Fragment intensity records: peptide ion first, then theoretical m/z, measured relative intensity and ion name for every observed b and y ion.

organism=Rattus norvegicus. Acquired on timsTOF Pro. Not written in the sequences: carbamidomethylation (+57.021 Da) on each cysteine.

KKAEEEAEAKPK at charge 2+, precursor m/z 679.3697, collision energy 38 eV
372.261 : 53 (y3);
572.340 : 70 (y5);
586.320 : 91 (b5);
643.377 : 100 (y6);
715.362 : 42 (b6);
786.399 : 41 (b7);
901.463 : 55 (y8);
915.442 : 43 (b8);
986.479 : 86 (b9);
1101.542 : 67 (y10);
1114.574 : 62 (b10)

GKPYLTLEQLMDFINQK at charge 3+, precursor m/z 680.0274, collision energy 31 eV
275.171 : 47 (y2);
389.214 : 67 (y3);
446.240 : 53 (b4);
451.753 : 67 (b8 2+);
502.298 : 28 (y4);
515.782 : 62 (b9 2+);
559.324 : 100 (b5);
568.792 : 38 (y9 2+);
572.324 : 36 (b10 2+);
649.367 : 36 (y5);
660.372 : 29 (b6);
764.394 : 79 (y6);
768.892 : 33 (b13 2+);
773.456 : 64 (b7);
895.434 : 39 (y7);
902.498 : 12 (b8);
926.979 : 31 (y15 2+);
1008.518 : 37 (y8);
1030.557 : 29 (b9);
1136.577 : 32 (y9);
1143.641 : 22 (b10);
1274.681 : 42 (b11)

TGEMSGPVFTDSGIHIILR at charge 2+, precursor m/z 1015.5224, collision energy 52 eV
288.203 : 89 (y2);
401.287 : 50 (y3);
506.192 : 74 (b5);
514.371 : 79 (y4);
563.213 : 61 (b6);
651.430 : 100 (y5);
759.334 : 83 (b8);
764.514 : 65 (y6);
821.536 : 30 (y7);
906.403 : 46 (b9);
908.568 : 61 (y8);
1023.595 : 71 (y9);
1124.642 : 74 (y10);
1209.509 : 12 (b12);
1271.711 : 40 (y11);
1379.615 : 54 (b14);
1467.832 : 58 (y13)

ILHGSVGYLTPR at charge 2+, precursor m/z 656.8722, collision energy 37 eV
227.175 : 100 (b2);
272.172 : 83 (y2);
364.234 : 82 (b3);
486.303 : 80 (y4);
508.288 : 52 (b5);
607.356 : 47 (b6);
649.367 : 72 (y5);
706.388 : 24 (y6);
805.457 : 55 (y7);
892.489 : 54 (y8);
949.510 : 60 (y9);
1086.569 : 51 (y10)

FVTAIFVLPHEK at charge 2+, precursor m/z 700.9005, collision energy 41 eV
247.144 : 40 (b2);
348.192 : 39 (b3);
413.214 : 58 (y3);
419.229 : 66 (b4);
510.267 : 100 (y4);
532.313 : 46 (b5);
623.351 : 68 (y5);
722.420 : 45 (y6);
778.450 : 32 (b7);
869.488 : 51 (y7);
982.572 : 23 (y8);
1053.609 : 42 (y9);
1154.657 : 46 (y10)

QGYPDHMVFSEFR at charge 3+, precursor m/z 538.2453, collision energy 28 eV
349.151 : 8 (b3);
415.169 : 57 (b7 2+);
526.753 : 80 (y8 2+);
538.262 : 100 (y4);
632.793 : 63 (y10 2+);
685.330 : 65 (y5);
714.324 : 67 (y11 2+);
784.399 : 61 (y6);
915.439 : 47 (y7);
1167.525 : 41 (y9)

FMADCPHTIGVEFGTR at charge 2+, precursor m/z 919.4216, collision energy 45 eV
279.116 : 96 (b2);
333.188 : 100 (y3);
350.153 : 39 (b3);
480.257 : 56 (y4);
625.211 : 95 (b5);
765.389 : 32 (y7);
859.323 : 56 (b7);
878.473 : 30 (y8);
960.370 : 53 (b8);
979.521 : 87 (y9);
1073.454 : 54 (b9);
1116.580 : 56 (y10);
1213.632 : 48 (y11);
1229.544 : 76 (b11);
1358.587 : 25 (b12);
1373.663 : 18 (y12)

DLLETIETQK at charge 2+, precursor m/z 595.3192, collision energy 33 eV
376.219 : 73 (y3);
471.245 : 83 (b4);
572.293 : 58 (b5);
618.346 : 66 (y5);
685.377 : 73 (b6);
719.393 : 89 (y6);
814.419 : 81 (b7);
848.436 : 34 (y7);
961.520 : 100 (y8);
1043.526 : 10 (b9)

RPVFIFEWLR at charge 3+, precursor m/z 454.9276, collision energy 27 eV
353.230 : 62 (b3);
474.282 : 94 (y3);
500.298 : 91 (b4);
603.325 : 78 (y4);
613.382 : 88 (b5);
750.393 : 72 (y5);
760.450 : 90 (b6);
863.477 : 13 (y6);
889.493 : 100 (b7);
1075.572 : 35 (b8)

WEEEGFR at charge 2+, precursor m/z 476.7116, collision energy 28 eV
316.129 : 26 (b2);
322.187 : 16 (y2);
379.209 : 17 (y3);
445.172 : 6 (b3);
508.251 : 14 (y4);
574.214 : 22 (b4);
637.294 : 76 (y5);
766.337 : 100 (y6)

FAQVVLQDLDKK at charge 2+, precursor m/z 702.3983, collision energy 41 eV
219.113 : 98 (b2);
347.171 : 71 (b3);
390.235 : 67 (y3);
446.240 : 64 (b4);
503.319 : 89 (y4);
545.308 : 12 (b5);
618.346 : 90 (y5);
658.392 : 23 (b6);
746.404 : 45 (y6);
859.488 : 100 (y7);
958.557 : 78 (y8);
1057.625 : 27 (y9);
1129.589 : 29 (b10);
1185.684 : 61 (y10);
1257.684 : 10 (b11)